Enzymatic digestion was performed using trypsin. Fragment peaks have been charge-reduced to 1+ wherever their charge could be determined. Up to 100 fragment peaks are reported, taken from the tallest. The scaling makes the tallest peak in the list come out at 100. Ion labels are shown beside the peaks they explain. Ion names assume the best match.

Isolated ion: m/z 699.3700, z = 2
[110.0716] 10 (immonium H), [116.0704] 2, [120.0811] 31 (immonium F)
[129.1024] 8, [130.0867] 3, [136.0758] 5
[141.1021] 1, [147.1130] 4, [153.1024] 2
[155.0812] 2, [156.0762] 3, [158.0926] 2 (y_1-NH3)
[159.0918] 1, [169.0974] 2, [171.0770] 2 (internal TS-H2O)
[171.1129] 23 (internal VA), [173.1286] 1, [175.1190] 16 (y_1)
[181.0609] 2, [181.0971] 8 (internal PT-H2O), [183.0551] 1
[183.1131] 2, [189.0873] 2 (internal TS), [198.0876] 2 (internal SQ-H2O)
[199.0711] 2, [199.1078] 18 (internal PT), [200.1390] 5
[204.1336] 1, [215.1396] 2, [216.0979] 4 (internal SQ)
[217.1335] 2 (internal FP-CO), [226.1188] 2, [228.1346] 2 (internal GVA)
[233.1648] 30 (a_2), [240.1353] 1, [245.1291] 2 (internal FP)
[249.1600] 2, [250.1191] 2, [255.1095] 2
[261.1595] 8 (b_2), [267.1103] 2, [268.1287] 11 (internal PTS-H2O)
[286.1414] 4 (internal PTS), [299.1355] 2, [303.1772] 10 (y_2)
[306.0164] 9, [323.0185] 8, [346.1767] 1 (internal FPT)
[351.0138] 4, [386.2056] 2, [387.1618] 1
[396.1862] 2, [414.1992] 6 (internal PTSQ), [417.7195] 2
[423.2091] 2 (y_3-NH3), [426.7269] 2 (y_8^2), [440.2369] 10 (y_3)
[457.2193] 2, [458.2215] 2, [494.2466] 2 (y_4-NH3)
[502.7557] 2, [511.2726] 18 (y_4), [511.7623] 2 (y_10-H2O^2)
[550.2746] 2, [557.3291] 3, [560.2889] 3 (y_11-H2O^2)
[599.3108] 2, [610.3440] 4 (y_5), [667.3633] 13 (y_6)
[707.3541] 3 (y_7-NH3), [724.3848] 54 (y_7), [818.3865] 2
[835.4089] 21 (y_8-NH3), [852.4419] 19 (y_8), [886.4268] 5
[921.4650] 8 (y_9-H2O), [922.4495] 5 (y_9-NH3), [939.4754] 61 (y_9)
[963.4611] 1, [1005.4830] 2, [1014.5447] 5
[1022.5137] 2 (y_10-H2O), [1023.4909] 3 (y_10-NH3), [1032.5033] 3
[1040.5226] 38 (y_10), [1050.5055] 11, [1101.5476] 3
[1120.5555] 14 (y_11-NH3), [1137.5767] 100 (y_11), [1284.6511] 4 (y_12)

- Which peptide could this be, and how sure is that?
  LFPTSQGGVAHQR
Confidence: 99%
Next best: nothing close

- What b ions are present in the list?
  b2.

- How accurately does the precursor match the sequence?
  Against the calculated m/z of 699.3678, the error is +3.1 ppm.

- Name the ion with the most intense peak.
  Identity of m/z 1137.5767: y_11 - the last 11 residues (PTSQGGVAHQR), charge 1+.